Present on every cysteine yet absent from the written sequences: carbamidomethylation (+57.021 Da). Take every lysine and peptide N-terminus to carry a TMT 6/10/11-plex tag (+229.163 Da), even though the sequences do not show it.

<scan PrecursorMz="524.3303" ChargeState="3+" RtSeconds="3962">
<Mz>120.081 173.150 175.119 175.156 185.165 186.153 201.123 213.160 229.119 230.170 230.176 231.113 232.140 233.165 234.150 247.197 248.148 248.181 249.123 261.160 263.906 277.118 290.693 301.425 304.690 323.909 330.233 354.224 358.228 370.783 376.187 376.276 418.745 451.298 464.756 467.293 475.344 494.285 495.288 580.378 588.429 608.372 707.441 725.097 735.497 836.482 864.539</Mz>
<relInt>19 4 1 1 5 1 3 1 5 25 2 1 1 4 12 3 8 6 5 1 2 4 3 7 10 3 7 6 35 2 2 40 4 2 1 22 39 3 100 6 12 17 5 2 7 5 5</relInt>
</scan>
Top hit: QHIVEFLVK (very high, 99%)
Modifications: only the fixed ones | Formula: C69[13C]8H125N15[15N]2O17 | Error: +2.7 ppm | Protein match: Ankyrin repeat domain-containing protein 26 (Ankrd26, Q811D2) | Protein's organism: Mus musculus | Neutral mass: 1569.969 Da
Identified fragments:
imm F 120.08
int IV-CO 185.17
int VE-CO 201.12
int IV 213.16
int VE 229.12
intact tag 230.17
int FL-CO 233.17
b2++ 248.15
int EF-CO 249.12
int FL 261.16
int EF 277.12
b3++ 304.69
a1 330.23
b4++ 354.22
b1 358.23
int VEF 376.19
y1 376.28
b5++ 418.75
a2 467.29
y2 475.34
b2 495.29
a3 580.38
y3 588.43
b3 608.37
b4 707.44
y4 735.50
b5 836.48
y5 864.54

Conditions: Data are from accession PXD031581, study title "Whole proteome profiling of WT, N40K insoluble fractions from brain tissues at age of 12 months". The sample was taken from Mus musculus. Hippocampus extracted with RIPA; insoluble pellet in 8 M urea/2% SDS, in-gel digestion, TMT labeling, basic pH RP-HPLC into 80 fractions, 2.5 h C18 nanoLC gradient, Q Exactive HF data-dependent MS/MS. Conditions of this sample: run type: fraction series; material: hippocampus; time: 12 months of age; extract: RIPA-insoluble fraction (8 M urea, 2% SDS); tmt mix: wild type and N40K transgenic; fraction: 33. The proteins were cleaved with trypsin. The measurements used Q Exactive HF as the mass spectrometer and HCD for fragmentation.